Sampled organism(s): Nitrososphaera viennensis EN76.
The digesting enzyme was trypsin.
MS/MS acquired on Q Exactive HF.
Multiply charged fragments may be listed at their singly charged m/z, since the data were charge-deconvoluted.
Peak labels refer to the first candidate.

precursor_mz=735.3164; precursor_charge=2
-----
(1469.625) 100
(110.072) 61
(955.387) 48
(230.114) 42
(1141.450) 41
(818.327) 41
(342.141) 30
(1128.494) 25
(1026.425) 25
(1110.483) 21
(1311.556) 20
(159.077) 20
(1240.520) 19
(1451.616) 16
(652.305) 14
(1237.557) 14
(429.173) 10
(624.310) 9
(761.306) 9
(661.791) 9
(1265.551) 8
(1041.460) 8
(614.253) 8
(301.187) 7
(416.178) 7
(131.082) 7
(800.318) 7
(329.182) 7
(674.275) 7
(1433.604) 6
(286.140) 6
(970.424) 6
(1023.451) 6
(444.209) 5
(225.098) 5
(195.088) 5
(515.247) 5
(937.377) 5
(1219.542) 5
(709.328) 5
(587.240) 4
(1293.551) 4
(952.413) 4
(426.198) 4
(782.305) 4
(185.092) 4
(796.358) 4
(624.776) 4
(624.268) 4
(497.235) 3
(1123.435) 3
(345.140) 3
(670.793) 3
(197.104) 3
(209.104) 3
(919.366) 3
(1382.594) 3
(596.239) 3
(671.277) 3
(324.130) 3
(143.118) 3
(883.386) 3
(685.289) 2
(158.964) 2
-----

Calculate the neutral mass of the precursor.
Mass (neutral) 1468.618 Da, computed as (m/z − 1.00728) × 2.

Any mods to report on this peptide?
The answer is no.

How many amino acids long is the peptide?
A total of 16 residues.

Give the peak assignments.
342.141,y3
429.173,y4
587.240,y6
674.275,y7
761.306,y8
818.327,y9
955.387,y10
1026.425,y11
1141.450,y12
1240.520,y13
1311.556,y14
1382.594,y15
159.077,b2
230.114,b3
329.182,b4
444.209,b5
515.247,b6
652.305,b7
709.328,b8
796.358,b9
883.386,b10
970.424,b11
1041.460,b12
1128.494,b13
1265.551,b14
661.791,b15++
324.130,y3-H2O
800.318,y9-H2O
937.377,y10-H2O
1123.435,y12-H2O
1293.551,y14-H2O
426.198,b5-H2O
497.235,b6-H2O
952.413,b11-H2O
1023.451,b12-H2O
1110.483,b13-H2O
624.268,b14-H2O++
131.082,a2
301.187,a4
624.310,a7
1237.557,a14
1469.625,parent
195.088,HG internal
197.104,SH-CO internal
209.104,AH internal
225.098,SH internal
286.140,AVD internal
110.072,immonium H

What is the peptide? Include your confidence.
SAAVDAHGSSSASHGE - 99%